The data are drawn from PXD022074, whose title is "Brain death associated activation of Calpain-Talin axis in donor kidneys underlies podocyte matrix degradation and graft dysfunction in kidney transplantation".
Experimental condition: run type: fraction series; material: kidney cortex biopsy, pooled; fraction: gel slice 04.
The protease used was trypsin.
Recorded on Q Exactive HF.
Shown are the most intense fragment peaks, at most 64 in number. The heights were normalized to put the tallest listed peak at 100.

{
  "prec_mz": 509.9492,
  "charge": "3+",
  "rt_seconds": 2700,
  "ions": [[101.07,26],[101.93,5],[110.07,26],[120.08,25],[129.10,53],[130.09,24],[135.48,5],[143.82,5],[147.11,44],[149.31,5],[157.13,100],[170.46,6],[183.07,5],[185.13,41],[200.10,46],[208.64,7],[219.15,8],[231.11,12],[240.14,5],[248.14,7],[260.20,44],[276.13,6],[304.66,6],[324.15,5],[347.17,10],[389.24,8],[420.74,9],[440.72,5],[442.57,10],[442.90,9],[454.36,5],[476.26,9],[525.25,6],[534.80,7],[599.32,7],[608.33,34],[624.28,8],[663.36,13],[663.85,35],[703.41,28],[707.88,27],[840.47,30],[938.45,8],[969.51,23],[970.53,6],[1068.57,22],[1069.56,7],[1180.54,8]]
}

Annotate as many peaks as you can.
ion	m/z
immonium Q	101.07
immonium H	110.07
immonium F	120.08
y1-H2O	129.10
y1-NH3	130.09
y1	147.11
a2	157.13
b2	185.13
internal AQ	200.10
internal QF-CO	248.14
y2	260.20
internal QF	276.13
internal HW	324.15
internal AQF	347.17
y3	389.24
y6++	420.74
y7-H2O++	476.26
y8++	534.80
y9-H2O++	599.32
y9++	608.33
y10-H2O++	663.36
y10-NH3++	663.85
y5	703.41
y11++	707.88
y6	840.47
y7	969.51
y8	1068.57

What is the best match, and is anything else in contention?
LAQFVEHWKELK (high, 99%)